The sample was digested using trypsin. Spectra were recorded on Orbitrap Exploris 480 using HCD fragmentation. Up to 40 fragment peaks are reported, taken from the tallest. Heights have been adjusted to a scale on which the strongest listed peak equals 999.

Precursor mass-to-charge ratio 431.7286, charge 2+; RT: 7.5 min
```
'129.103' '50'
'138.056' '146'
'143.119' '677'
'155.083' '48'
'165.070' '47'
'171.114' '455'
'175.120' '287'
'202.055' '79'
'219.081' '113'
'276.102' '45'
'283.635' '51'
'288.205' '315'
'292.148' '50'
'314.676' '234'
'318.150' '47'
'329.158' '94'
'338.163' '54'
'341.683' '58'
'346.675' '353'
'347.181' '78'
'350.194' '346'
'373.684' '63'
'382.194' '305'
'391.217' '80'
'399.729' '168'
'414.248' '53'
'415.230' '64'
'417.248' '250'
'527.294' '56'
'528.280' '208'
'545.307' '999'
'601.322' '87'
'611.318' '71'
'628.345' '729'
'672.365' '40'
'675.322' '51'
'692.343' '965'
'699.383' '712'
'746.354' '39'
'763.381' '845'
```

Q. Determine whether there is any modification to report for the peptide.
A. Yes. To report: oxidation on M3.

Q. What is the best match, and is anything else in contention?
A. VAM(+15.99)QELR
ID confidence: 99%
Competing matches: none

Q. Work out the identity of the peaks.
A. a2 (143.119), b2 (171.114), y1 (175.120), internal-AM(+15.99) (219.081), internal-M(+15.99)Q (276.102), y2 (288.205), y5-CH4SO++ (314.676), b3 (318.150), y5-NH3++ (338.163), y5++ (346.675), y6-CH4SO++ (350.194), y6-NH3++ (373.684), y6++ (382.194), precursor-CH4SO++ (399.729), y3 (417.248), y4-H2O (527.294), y4-NH3 (528.280), y4 (545.307), y5-CH4SO (628.345), y5-NH3 (675.322), y5 (692.343), y6-CH4SO (699.383), y6-NH3 (746.354), y6 (763.381)

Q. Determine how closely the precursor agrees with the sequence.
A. The calculated m/z is 431.7262, so the error is +5.6 ppm.